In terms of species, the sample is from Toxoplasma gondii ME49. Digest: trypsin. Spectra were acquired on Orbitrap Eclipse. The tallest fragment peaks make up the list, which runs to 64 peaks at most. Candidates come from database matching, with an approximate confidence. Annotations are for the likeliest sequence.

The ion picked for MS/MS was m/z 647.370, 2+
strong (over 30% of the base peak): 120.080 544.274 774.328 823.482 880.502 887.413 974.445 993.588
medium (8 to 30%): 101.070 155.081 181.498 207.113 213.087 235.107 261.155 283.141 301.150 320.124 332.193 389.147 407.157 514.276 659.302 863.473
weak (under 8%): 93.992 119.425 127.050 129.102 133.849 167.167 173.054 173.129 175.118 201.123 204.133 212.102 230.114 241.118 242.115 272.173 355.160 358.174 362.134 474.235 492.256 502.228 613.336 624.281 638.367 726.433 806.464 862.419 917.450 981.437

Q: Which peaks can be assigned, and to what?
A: [(358.174, "y3"), (514.276, "y4"), (726.433, "y6"), (823.482, "y7"), (880.502, "y8"), (993.588, "y9"), (301.150, "b3"), (806.464, "y7-NH3"), (863.473, "y8-NH3"), (155.081, "b2-H2O"), (283.141, "b3-H2O"), (638.367, "parent-H2O++"), (101.070, "imm. Q")]

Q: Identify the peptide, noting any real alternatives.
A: ATQLGPLVRPQN
ID confidence: confident
Likely also present: GDFSIDDPDAGGK, 2+, precursor 647.28. Ions: y3 261.155, b3 320.124, y4 332.193, b4 407.157, y6 544.274, y7 659.302, y8 774.328, y9 887.413, y10 974.445